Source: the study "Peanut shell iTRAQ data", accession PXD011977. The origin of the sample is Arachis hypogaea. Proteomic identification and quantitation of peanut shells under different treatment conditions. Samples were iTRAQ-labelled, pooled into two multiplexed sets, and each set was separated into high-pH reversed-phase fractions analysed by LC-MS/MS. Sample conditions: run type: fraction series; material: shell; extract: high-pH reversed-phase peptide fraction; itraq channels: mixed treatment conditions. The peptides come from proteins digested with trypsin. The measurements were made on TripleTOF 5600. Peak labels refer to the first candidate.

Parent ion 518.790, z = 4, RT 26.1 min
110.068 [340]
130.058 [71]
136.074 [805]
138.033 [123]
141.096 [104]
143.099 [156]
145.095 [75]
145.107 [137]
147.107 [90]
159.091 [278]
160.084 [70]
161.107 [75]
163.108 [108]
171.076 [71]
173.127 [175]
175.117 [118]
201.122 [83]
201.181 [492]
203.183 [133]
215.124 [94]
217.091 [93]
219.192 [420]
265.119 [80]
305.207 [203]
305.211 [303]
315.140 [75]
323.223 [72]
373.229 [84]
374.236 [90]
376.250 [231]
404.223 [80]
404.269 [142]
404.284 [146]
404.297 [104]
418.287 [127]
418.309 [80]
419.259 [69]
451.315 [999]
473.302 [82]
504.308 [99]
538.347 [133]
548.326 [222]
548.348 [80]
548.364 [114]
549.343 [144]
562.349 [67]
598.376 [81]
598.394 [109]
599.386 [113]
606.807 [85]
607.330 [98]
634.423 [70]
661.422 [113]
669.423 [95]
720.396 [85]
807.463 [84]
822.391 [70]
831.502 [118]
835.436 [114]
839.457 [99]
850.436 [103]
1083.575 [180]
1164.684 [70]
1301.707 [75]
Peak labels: y(1)+ 451.315, immonium Y 136.074, tag ion 305.211, b(7)+ 1083.575, b(5)+ 831.502, y(2)+ 598.394, b(8)++ 606.807
Call: [+304.2054]-LLNADHDEVYFK[+304.2054]
Reliability: 90%
Elemental formula: C81[13C]14H146N22[15N]2O27
Explained intensity: 27%
Bonds covered: 5 of 11
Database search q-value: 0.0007
Measured neutral mass: 2071.131 Da
Order taken from the database: L1-D5, H6-D7, V9-Y10